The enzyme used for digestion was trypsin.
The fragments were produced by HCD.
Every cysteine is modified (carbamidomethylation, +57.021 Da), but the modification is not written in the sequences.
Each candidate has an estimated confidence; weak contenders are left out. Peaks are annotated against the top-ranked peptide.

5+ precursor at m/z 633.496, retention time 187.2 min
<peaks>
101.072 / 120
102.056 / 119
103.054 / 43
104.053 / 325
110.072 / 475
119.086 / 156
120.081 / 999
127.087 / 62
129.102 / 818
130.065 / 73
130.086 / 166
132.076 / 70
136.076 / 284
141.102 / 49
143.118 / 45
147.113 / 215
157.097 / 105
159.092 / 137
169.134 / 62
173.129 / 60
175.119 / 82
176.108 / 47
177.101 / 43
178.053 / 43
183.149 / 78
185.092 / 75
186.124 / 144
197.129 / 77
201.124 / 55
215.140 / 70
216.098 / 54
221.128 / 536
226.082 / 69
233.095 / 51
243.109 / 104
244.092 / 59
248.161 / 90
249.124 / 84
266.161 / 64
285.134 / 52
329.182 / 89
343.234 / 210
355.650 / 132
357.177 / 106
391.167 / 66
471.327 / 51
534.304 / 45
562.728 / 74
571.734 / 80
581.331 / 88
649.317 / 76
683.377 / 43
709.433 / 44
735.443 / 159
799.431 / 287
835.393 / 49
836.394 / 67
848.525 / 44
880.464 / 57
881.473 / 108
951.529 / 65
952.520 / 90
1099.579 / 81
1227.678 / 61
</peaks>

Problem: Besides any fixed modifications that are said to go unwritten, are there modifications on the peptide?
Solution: The answer is no.

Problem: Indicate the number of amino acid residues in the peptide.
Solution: Residue count: 27.

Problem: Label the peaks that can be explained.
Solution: {"101.072": "immonium Q", "102.056": "immonium E", "104.053": "immonium M", "110.072": "immonium H", "120.081": "immonium F", "129.102": "y1-H2O", "130.086": "y1-NH3", "136.076": "immonium Y", "147.113": "y1", "157.097": "a2", "185.092": "b2", "186.124": "internal KG", "197.129": "internal LT-H2O", "215.140": "internal LT", "216.098": "internal SQ", "221.128": "internal FT-CO", "233.095": "internal TM", "244.092": "internal AGD", "248.161": "y2", "249.124": "internal FT", "266.161": "internal HK", "285.134": "internal FH", "343.234": "y3-H2O", "355.650": "b6(2+)", "391.167": "b7(2+)", "562.728": "b10-H2O(2+)", "571.734": "b10(2+)", "581.331": "y5", "880.464": "y15(2+)", "881.473": "y8", "952.520": "y9", "1099.579": "y10", "1227.678": "y11"}

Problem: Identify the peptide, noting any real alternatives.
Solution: PSQMEHAMETMMFTFHKFAGDKGYLTK
Reliability: 0.99

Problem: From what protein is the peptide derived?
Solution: Protein S100-A10 (S100A10, P60903), residues 2 to 28.

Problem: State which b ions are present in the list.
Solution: b2, b6, b7 and b10.